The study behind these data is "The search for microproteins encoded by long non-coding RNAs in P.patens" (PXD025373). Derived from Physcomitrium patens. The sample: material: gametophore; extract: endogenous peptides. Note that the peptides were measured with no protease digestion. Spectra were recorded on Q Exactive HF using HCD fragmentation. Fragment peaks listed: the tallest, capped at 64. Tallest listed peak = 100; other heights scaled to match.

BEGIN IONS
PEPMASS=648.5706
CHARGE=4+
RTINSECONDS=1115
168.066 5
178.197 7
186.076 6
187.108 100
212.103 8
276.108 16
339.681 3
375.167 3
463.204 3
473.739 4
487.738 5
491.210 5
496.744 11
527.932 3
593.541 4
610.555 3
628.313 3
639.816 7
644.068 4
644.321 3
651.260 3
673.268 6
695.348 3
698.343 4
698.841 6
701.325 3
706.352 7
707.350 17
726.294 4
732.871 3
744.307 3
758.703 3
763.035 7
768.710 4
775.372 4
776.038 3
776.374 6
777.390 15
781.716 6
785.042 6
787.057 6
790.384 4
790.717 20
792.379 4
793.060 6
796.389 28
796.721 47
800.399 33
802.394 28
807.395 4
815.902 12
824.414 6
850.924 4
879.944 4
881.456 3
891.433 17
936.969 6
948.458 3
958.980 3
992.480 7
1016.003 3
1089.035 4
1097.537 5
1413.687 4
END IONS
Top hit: VTREGYANTPGDRNVKNPNYGTPA
P(correct): 90%
Elemental formula: C110H171N35O38
Explained intensity: 49%
Cleavages seen: 10 of 23
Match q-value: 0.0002
Protein's organism: Physcomitrium patens
Observed mass: 2590.253 Da
Order taken from the database: V1-Y6, P10-V15, P18-N19, Y20-G21, P23-A24
Identified fragments:
187.11	y2
212.10	NP internal
375.17	PNY internal
487.74	b9-H2O²⁺
496.74	b9²⁺
644.07	precursor-H2O⁴⁺
644.32	precursor-NH3⁴⁺
695.35	b19³⁺
701.33	y7-H2O
706.35	b6
768.71	b21³⁺
777.39	b7
800.40	y15²⁺
802.39	b22³⁺
807.40	b15-NH3²⁺
815.90	b15²⁺
850.92	y16²⁺
879.94	b16²⁺
891.43	b8
936.97	b17²⁺
992.48	b9